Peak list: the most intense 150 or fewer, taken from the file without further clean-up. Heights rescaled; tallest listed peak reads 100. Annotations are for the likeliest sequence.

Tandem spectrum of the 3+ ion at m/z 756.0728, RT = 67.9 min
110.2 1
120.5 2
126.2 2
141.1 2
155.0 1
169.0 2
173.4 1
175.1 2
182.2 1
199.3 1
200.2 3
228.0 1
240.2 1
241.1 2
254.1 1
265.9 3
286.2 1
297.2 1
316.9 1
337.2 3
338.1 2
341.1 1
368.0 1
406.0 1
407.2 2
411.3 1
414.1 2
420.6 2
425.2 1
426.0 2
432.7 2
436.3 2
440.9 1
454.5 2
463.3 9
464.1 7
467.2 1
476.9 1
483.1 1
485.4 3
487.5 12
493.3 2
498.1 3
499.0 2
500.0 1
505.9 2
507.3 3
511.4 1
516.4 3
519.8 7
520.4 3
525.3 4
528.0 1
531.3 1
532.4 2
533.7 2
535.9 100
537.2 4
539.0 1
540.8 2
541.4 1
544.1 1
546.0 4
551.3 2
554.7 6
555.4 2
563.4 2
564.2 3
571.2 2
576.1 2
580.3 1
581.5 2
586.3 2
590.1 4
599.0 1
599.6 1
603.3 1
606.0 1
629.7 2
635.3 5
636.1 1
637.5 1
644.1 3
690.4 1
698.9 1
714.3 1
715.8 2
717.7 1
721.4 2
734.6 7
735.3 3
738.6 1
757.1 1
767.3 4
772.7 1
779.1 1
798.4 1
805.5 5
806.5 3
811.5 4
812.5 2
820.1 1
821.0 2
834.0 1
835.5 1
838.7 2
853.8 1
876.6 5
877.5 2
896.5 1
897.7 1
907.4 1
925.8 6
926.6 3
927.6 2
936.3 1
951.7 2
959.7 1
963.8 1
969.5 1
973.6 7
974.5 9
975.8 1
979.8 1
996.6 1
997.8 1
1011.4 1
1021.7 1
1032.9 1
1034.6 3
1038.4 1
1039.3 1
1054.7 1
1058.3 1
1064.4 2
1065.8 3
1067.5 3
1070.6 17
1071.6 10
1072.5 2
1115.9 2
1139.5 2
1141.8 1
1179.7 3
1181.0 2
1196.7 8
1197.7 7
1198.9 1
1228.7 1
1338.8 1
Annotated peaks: y1 +R (175.1) | y4 +EME (564.2) | y5 +A (635.3) | y7 +AV (805.5) | y8 +A (876.6) | y9 +P (973.6) | y9(2+) (487.5) | y10 +P (1070.6) | y10(2+) (535.9) | b2 +KA (200.2) | b3 +H (337.2) | b7 (811.5) | b8(2+) +N (463.3) | b11 +ISA (1196.7) | b11-17 (1179.7) | y7+i (806.5) | b7+i (812.5) | y8+i (877.5) | y10+i (1071.6) | b11+i (1197.7)
Candidates, best first:
#1 KAHFTLLNISAPPAAVAEMER	0.99
PTMs: none | Chemical formula: C101H164N28O29S | Calculated monoisotopic mass: 2265.1940 Da | Precursor error: +1.1 ppm | Explained intensity: 46% | Backbone bonds with an ion: 11 of 20 | Organism: Methylorubrum extorquens | Precursor neutral mass: 2265.197 Da

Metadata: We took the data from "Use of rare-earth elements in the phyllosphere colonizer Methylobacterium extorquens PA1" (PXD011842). Species: Methylorubrum extorquens PA1. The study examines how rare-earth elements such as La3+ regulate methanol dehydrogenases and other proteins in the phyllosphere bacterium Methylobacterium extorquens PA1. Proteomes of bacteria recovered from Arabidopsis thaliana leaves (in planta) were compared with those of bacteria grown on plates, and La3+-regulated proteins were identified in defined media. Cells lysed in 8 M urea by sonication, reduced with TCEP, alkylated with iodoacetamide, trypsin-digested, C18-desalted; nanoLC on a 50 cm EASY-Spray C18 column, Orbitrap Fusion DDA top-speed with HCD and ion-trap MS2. Recorded for this sample: strain: PA1; material: bacterial cells. Digestion protease: trypsin. Note that the data were acquired on Orbitrap Fusion with HCD fragmentation. MS2 resolution: low (0.5 m/z tolerance).